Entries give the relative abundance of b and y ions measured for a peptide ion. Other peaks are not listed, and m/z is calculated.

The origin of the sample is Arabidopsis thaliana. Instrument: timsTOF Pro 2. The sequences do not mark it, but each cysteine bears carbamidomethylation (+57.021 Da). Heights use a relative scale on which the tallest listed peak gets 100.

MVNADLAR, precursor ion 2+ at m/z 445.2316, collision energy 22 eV
345.1591 18 b3+
359.2401 14 y3+
474.2671 31 y4+
545.3042 27 y5+
659.3471 100 y6+
758.4155 21 y7+

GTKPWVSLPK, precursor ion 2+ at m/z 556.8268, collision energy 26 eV
244.1656 99 y2+
357.2496 82 y3+
543.3501 71 y5+
756.4039 67 b7+
826.4822 100 y7+
954.5771 58 y8+
966.5407 9 b9+

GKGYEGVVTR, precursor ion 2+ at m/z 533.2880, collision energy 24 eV
531.3250 63 y5+
592.2726 100 b6+
660.3675 96 y6+
823.4308 80 y7+
880.4523 66 y8+

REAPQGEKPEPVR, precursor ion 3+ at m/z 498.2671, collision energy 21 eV
371.2401 27 y3+
427.7402 100 y7++
582.2994 22 b5+
597.3355 63 y5+
639.3209 40 b6+
725.4304 28 y6+
768.3635 39 b7+
896.4584 36 b8+
911.4945 45 y8+

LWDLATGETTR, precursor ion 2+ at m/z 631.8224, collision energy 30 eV
300.1707 50 b2+
415.1976 51 b3+
528.2817 50 b4+
563.2784 57 y5+
664.3260 64 y6+
735.3632 58 y7+
848.4472 33 y8+
963.4742 100 y9+

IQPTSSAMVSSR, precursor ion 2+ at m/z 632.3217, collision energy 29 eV
242.1499 45 b2+
579.2919 3 y5+
650.3290 42 y6+
685.3515 47 b7+
737.3610 34 y7+
824.3931 27 y8+
925.4407 8 y9+
1022.4935 100 y10+

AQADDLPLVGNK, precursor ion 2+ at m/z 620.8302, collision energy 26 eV
318.1772 79 y3+
530.3297 60 y5+
614.2780 61 b6+
627.3824 84 y6+
824.4149 33 b8+
970.5204 100 y9+
1041.5575 38 y10+

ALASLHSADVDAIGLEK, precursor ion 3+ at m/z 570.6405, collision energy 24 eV
446.2609 65 y4+
559.3450 20 y5+
630.3821 56 y6+
745.4091 70 y7+
763.3965 100 y15++
844.4775 35 y8+
866.4366 46 b9+
959.5044 64 y9+
1151.5691 47 b12+

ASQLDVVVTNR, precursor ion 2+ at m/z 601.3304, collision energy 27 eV
287.1350 81 b3+
390.2096 54 y3+
400.2191 100 b4+
489.2780 65 y4+
515.2460 43 b5+
588.3464 99 y5+
614.3144 51 b6+
687.4148 65 y6+
713.3828 44 b7+
802.4418 63 y7+
812.4512 37 b8+
915.5258 55 y8+